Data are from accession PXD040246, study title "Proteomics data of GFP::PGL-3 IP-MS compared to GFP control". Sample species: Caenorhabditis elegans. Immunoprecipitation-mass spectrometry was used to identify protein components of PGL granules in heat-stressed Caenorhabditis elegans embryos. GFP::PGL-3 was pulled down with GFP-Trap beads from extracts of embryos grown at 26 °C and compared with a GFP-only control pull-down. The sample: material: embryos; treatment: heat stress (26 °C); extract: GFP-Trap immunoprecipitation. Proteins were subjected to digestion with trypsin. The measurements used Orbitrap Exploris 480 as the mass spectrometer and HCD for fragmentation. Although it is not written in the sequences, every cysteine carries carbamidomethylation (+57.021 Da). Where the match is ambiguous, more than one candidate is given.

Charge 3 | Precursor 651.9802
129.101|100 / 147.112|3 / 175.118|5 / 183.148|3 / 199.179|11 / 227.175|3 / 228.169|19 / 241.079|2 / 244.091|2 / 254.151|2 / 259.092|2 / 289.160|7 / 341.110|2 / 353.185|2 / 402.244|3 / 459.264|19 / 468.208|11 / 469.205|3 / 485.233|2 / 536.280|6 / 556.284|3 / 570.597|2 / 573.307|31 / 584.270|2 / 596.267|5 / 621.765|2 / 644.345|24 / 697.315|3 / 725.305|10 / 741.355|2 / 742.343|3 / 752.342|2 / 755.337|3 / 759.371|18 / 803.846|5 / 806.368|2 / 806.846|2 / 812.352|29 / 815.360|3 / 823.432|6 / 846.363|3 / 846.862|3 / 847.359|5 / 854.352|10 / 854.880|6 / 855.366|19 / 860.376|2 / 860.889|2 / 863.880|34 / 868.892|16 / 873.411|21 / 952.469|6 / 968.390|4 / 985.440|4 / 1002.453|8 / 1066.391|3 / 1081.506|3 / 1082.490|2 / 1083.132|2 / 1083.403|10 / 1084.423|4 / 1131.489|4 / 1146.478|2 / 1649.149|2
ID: VKPPSADQEENDANGLNR
Confidence in the match: very high, 99%
PTMs: none; Elemental formula: C79H128N26O32; Error: -0.0 ppm; Intensity explained: 50%; Cleavages seen: 12 of 17; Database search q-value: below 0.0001; Source protein: Protein kinase domain-containing protein (CELE_T12G3.2, D3YT30); Protein positions: 791-808; Neutral mass: 1952.919 Da; Order taken from the database: V1-K2, P4-Q8
Marked peaks: y_1 at 175.118; b_2 at 228.169; int EE-H2O at 241.079; int DQ at 244.091; int EE at 259.092; y_2 at 289.160; y_3 at 402.244; y_4 at 459.264; int PPSAD at 468.208; y_5-NH3 at 556.284; y_5 at 573.307; int PPSADQ at 596.267; y_11-NH3^2+ at 621.765; y_6 at 644.345; y_7-H2O at 741.355; y_7-NH3 at 742.343; y_7 at 759.371; y_15-NH3^2+ at 806.846; y_15^2+ at 815.360; b_8 at 823.432; y_16-H2O^2+ at 854.880; y_16-NH3^2+ at 855.366; y_16^2+ at 863.880; y_8 at 873.411; b_9 at 952.469; y_9 at 1002.453; b_10 at 1081.506; y_10 at 1131.489